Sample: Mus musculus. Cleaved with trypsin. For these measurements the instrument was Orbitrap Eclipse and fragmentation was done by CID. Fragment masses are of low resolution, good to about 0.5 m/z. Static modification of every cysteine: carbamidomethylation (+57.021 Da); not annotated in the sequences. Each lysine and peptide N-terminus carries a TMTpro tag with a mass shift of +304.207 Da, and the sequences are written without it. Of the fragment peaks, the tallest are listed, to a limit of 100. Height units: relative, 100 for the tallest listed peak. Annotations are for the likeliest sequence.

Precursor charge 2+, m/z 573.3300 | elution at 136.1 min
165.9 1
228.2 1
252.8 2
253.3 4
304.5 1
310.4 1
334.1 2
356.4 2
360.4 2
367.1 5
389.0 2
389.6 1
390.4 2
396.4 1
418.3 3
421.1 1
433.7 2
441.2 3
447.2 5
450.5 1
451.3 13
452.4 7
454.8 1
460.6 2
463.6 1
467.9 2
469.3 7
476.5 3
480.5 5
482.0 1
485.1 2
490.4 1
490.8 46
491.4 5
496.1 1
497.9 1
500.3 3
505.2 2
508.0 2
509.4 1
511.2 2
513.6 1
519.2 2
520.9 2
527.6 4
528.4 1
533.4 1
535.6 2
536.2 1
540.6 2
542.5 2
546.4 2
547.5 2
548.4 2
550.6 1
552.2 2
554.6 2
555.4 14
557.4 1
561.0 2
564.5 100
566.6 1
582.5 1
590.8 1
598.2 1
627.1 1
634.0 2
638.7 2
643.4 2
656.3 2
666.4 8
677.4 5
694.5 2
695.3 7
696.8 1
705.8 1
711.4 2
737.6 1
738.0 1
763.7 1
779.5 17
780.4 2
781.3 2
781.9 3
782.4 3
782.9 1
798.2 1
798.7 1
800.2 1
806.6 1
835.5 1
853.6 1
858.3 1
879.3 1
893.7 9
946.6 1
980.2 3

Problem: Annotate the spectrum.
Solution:
| m/z | ion |
|---|---|
| 253.3 | y2 |
| 367.1 | y3 |
| 418.3 | b1 |
| 519.2 | b2 |
| 666.4 | b3 |
| 779.5 | b4 |
| 893.7 | b5 |
| 390.4 | a1 |
| 491.4 | a2 |
| 564.5 | p-H2O++ |
| 780.4 | b4 iso1 |

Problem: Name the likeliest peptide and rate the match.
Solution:
1. LTFLNSF 98%